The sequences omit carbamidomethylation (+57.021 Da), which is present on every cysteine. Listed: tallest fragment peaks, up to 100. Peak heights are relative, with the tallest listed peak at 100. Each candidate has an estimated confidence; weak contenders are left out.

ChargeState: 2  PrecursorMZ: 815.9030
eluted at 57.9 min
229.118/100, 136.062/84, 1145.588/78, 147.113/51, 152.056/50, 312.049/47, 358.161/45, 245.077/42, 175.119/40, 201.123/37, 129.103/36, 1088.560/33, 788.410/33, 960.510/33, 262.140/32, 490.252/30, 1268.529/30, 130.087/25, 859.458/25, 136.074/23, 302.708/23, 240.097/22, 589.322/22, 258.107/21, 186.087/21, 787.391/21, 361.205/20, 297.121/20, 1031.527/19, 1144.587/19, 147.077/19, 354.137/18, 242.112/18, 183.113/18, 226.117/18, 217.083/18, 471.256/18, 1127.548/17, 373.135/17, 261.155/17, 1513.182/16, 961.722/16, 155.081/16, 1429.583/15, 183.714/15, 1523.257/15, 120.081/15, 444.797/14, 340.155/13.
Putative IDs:
1. LDEQGGATAAQVEVN[Deamidated]K	0.98
Modifications: deamidation on N15
Precursor mass error: +4.2 ppm
Explained intensity: 57%
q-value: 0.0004
Residues the ladder does not order: L1-D2, A10-Q11
Explained peaks:
  129.103 y1-H2O
  130.087 y1-NH3
  147.113 y1
  186.087 int QG
  201.123 a2
  217.083 int DE-CO
  229.118 b2
  240.097 int EQ-H2O
  245.077 int DE
  258.107 int EQ
  262.140 y2
  340.155 b3-H2O
  358.161 b3
  361.205 y3
  373.135 int DEQ
  490.252 y4
  589.322 y5
  788.410 y7
  859.458 y8
  960.510 y9
  1031.527 y10
  1088.560 y11
  1127.548 y12-H2O
  1145.588 y12

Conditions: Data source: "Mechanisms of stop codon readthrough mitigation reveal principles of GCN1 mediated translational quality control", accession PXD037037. Organisms in this study: Caenorhabditis elegans and Homo sapiens. Protease used: trypsin. Instrument = Q Exactive HF; fragmentation = HCD.